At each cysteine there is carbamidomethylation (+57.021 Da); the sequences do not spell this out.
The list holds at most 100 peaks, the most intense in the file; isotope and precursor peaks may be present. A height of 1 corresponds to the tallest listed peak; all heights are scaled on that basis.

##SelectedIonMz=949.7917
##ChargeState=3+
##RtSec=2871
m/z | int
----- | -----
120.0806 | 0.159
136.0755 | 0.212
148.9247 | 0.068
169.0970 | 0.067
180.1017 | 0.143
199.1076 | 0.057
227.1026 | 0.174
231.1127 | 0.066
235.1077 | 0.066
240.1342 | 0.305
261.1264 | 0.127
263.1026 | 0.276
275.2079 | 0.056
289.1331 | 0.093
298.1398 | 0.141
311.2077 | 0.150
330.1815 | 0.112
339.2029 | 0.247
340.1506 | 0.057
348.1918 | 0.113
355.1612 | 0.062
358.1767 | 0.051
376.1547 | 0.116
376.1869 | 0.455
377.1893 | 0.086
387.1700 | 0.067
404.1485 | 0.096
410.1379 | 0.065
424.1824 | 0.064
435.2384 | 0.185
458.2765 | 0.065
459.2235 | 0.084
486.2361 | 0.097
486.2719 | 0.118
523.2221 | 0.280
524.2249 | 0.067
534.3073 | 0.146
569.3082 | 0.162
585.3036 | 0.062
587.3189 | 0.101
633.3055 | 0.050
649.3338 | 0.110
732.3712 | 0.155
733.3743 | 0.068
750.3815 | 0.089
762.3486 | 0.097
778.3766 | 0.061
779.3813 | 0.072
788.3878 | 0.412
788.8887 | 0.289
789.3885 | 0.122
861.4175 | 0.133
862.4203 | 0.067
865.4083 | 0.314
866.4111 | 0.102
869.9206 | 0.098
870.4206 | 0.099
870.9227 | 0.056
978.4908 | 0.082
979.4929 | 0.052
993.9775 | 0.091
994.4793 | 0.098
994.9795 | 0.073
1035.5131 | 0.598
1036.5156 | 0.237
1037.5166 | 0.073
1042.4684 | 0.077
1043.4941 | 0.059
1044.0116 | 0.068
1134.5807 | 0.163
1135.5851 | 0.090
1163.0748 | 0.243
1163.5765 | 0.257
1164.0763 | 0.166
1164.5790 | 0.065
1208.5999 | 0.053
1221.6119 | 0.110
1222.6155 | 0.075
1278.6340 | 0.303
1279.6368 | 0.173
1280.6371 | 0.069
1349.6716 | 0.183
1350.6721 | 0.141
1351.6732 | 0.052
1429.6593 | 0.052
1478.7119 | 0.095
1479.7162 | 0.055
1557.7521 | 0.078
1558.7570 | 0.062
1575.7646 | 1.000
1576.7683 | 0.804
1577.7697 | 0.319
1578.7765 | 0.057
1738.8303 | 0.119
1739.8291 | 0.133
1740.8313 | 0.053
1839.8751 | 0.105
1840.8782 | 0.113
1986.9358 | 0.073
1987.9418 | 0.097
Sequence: FDIM[Oxidation]PAAVFTYPEAGSVGLSEDVCKK, near certain
Modified residues: oxidation on M4
Theoretical neutral mass: 2846.3507 Da
Error: +0.9 ppm
Backbone bonds with an ion: 21 of 25
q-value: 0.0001
Residues the ladder does not order: F1-D2, P5-A7
Annotation:
- 275.2079: y2
- 435.2384: y3
- 534.3073: y4
- 649.3338: y5
- 778.3766: y6
- 865.4083: y7
- 978.4908: y8
- 1035.5131: y9
- 1134.5807: y10
- 1221.6119: y11
- 1278.6340: y12
- 1349.6716: y13
- 1478.7119: y14
- 1575.7646: y15
- 788.3878: y15^2
- 1738.8303: y16
- 869.9206: y16^2
- 1839.8751: y17
- 1986.9358: y18
- 993.9775: y18^2
- 1163.0748: y22^2
- 862.4203: y24^3
- 263.1026: b2
- 376.1869: b3
- 523.2221: b4
- 762.3486: b7
- 861.4175: b8
- 1557.7521: y15-H2O
- 779.3813: y15-H2O^2
- 358.1767: b3-H2O
- 459.2235: b4-CH4SO
- 1208.5999: b11-CH4SO
- 235.1077: a2
- 348.1918: a3
- 169.0970: internal PA
- 199.1076: internal PE-CO
- 227.1026: internal PE
- 240.1342: internal PAA
- 261.1264: internal IM[Oxidation]
- 289.1331: internal CK
- 298.1398: internal PEA
- 339.2029: internal PAAV
- 355.1612: internal PEAG
- 376.1547: internal DIM[Oxidation]
- 387.1700: internal M[Oxidation]PAA
- 486.2719: internal PAAVF
- 587.3189: internal PAAVFT
- 120.0806: F immonium
- 136.0755: Y immonium
- 377.1893: b3+i
- 524.2249: b4+i
- 788.8887: y15^2+i
- 789.3885: y15^2+2i
- 866.4111: y7+i
- 870.4206: y16^2+i
- 870.9227: y16^2+2i
- 979.4929: y8+i
- 994.4793: y18^2+i
- 994.9795: y18^2+2i
- 1036.5156: y9+i
- 1037.5166: y9+2i
- 1135.5851: y10+i
- 1163.5765: y22^2+i
- 1164.0763: y22^2+2i
- 1164.5790: y22^2+3i
- 1222.6155: y11+i
- 1279.6368: y12+i
- 1280.6371: y12+2i
- 1350.6721: y13+i
- 1351.6732: y13+2i
- 1479.7162: y14+i
- 1558.7570: y15-H2O+i
- 1576.7683: y15+i
- 1577.7697: y15+2i
- 1578.7765: y15+3i
- 1739.8291: y16+i
- 1740.8313: y16+2i
- 1840.8782: y17+i
- 1987.9418: y18+i

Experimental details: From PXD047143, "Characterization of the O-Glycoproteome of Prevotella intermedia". The sample was prepared from Prevotella intermedia ATCC 25611 = DSM 20706. Peptides were produced with trypsin as the protease. Acquisition instrument: Orbitrap Fusion Lumos.